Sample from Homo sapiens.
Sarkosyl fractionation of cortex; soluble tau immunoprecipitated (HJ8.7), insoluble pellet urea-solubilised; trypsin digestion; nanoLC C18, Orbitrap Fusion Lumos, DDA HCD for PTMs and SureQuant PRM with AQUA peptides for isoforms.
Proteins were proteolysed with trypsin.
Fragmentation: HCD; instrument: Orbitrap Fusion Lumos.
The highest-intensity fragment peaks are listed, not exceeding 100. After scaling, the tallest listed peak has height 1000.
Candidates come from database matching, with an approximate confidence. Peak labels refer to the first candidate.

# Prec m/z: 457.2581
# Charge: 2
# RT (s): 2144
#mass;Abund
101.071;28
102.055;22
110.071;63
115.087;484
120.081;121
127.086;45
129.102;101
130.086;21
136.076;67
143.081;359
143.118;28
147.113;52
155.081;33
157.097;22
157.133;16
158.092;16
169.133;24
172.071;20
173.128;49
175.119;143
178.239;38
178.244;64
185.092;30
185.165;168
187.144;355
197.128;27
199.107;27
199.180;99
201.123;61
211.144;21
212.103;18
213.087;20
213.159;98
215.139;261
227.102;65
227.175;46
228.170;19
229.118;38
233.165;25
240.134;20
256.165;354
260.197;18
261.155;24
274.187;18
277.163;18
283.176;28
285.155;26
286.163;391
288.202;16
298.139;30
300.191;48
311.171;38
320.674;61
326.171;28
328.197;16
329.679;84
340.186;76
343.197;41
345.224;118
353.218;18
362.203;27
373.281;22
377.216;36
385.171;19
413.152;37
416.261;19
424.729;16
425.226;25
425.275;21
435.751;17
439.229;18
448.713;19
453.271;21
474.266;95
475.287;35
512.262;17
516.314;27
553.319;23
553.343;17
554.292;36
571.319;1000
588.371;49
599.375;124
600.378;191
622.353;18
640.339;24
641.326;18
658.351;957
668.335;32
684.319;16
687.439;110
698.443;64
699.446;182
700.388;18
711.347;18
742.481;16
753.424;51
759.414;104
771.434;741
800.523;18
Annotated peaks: Imm-E = 102.055, a1 = 115.087, b1 = 143.081, internal SP-CO = 157.097, y1-NH3 = 158.092, internal LS-CO = 173.128, y1 = 175.119, internal SP = 185.092, internal PE-CO = 199.107, internal LS = 201.123, internal PE = 227.102, a2 = 228.170, b2 = 256.165, y2 = 274.187, y5++ = 286.163, internal PEA = 298.139, y6-H2O++ = 320.674, y3-NH3 = 328.197, y6++ = 329.679, b3 = 343.197, y3 = 345.224, y7-H2O++ = 377.216, internal SPEA = 385.171, y4 = 474.266, y5-NH3 = 554.292, y5 = 571.319, y6-NH3 = 641.326, y6 = 658.351, y7-H2O = 753.424, y7 = 771.434
Rank 1: [Carbamyl]-VLSPEAVR [85%] or none of these [15%]
Elemental formula: C39H68N12O13
Share of listed intensity explained: 60%
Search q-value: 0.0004
Organism: Homo sapiens
Order not fixed by the main ion series: none